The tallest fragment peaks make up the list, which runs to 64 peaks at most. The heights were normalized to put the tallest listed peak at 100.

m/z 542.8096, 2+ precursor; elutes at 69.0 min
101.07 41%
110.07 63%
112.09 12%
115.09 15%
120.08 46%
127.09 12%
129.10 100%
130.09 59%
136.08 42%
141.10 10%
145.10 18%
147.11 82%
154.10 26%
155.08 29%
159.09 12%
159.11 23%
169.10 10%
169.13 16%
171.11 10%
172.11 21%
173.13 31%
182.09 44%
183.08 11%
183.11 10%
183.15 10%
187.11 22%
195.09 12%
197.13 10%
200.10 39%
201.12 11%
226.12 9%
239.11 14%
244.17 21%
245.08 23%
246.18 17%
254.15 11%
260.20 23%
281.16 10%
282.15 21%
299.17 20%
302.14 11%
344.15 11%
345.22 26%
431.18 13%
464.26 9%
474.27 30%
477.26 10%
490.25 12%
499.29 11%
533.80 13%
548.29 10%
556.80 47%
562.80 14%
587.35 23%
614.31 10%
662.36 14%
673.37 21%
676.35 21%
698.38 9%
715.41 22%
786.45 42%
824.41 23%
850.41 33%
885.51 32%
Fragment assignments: 345.22 y(3) +GRL; 474.27 y(4) +E; 587.35 y(5) +L; 715.41 y(6) +Q; 786.45 y(7) +A; 885.51 y(8) +V; 200.10 b(2) +QA; 299.17 b(3) +V; 477.26 b(9)^2; 698.38 y(6)-NH3; 182.09 b(2)-H2O; 183.08 b(2)-NH3; 281.16 b(3)-H2O; 282.15 b(3)-NH3; 101.07 a(1); 172.11 a(2); 533.80 precursor-H2O^2; 112.09 immonium R-NH3
Interpretation: QAVAQLEGRL (firm)
Modifications: none
Chemical formula: C46H81N15O15
Calculated monoisotopic mass: 1083.6037 Da
Precursor error: +0.9 ppm
Bond coverage: 7 of 9
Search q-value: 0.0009
Measured neutral mass: 1083.605 Da
Order not fixed by the main ion series: Q1-A2, G8-R9

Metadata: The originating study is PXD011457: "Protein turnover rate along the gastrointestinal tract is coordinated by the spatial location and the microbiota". Organism of origin: Mus musculus. Sample details: fraction: SAX fraction pH 11. Proteins were digested with trypsin. Precursors were fragmented using HCD.